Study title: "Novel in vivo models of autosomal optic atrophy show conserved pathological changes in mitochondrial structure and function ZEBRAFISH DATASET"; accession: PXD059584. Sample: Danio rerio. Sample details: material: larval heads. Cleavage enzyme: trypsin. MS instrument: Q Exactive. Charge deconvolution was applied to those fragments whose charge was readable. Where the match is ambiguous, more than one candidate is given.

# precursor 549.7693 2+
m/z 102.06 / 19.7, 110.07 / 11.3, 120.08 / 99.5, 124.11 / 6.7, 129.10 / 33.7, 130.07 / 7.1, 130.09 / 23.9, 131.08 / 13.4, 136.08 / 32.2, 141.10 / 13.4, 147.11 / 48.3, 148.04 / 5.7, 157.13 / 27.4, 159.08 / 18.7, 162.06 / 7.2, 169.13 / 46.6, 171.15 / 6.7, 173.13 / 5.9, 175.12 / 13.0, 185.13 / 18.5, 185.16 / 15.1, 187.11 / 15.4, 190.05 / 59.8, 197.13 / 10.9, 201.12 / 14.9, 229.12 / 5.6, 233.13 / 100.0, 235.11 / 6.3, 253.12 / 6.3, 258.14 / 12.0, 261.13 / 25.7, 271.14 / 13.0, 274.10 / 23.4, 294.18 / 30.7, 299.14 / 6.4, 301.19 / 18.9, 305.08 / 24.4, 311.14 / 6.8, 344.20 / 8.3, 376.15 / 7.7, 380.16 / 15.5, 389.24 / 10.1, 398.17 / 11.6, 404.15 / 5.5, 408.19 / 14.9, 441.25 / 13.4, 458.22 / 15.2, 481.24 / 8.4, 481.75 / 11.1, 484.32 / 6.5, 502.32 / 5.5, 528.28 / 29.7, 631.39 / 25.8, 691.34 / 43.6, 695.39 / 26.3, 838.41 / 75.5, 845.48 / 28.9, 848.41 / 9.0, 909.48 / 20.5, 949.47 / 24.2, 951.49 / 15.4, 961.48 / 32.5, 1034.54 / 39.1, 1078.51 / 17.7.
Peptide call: M(+15.99)LFYSFFK
Reliability: confident, 99%
Modifications: oxidation on M1; Molecular formula: C56H75N9O12S; Precursor error: -1.4 ppm; Share of listed intensity explained: 46%; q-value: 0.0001; Source protein: U6 snRNA-associated Sm-like protein LSm2 (smx5, Q5RKP8); Taxon: Danio rerio; Order not fixed by the main ion series: none
Annotation:
m/z 102.06 / 19.7 (?), 110.07 / 11.3 (?), 120.08 / 99.5 (imm. F), 124.11 / 6.7 (?), 129.10 / 33.7 (y1-H2O), 130.07 / 7.1 (?), 130.09 / 23.9 (y1-NH3), 131.08 / 13.4 (?), 136.08 / 32.2 (imm. Y), 141.10 / 13.4 (?), 147.11 / 48.3 (y1), 148.04 / 5.7 (?), 157.13 / 27.4 (?), 159.08 / 18.7 (?), 162.06 / 7.2 (?), 169.13 / 46.6 (?), 171.15 / 6.7 (?), 173.13 / 5.9 (?), 175.12 / 13.0 (?), 185.13 / 18.5 (?), 185.16 / 15.1 (?), 187.11 / 15.4 (?), 190.05 / 59.8 (?), 197.13 / 10.9 (b2-CH4SO), 201.12 / 14.9 (?), 229.12 / 5.6 (?), 233.13 / 100.0 (a2), 235.11 / 6.3 (int. SF), 253.12 / 6.3 (?), 258.14 / 12.0 (?), 261.13 / 25.7 (b2), 271.14 / 13.0 (?), 274.10 / 23.4 (?), 294.18 / 30.7 (y2), 299.14 / 6.4 (?), 301.19 / 18.9 (?), 305.08 / 24.4 (?), 311.14 / 6.8 (?), 344.20 / 8.3 (b3-CH4SO), 376.15 / 7.7 (?), 380.16 / 15.5 (int. FYS-H2O), 389.24 / 10.1 (?), 398.17 / 11.6 (int. FYS), 404.15 / 5.5 (?), 408.19 / 14.9 (b3), 441.25 / 13.4 (y3), 458.22 / 15.2 (?), 481.24 / 8.4 (?), 481.75 / 11.1 (?), 484.32 / 6.5 (?), 502.32 / 5.5 (?), 528.28 / 29.7 (y4), 631.39 / 25.8 (?), 691.34 / 43.6 (y5), 695.39 / 26.3 (?), 838.41 / 75.5 (y6), 845.48 / 28.9 (?), 848.41 / 9.0 (?), 909.48 / 20.5 (?), 949.47 / 24.2 (?), 951.49 / 15.4 (y7), 961.48 / 32.5 (?), 1034.54 / 39.1 (?), 1078.51 / 17.7 (?).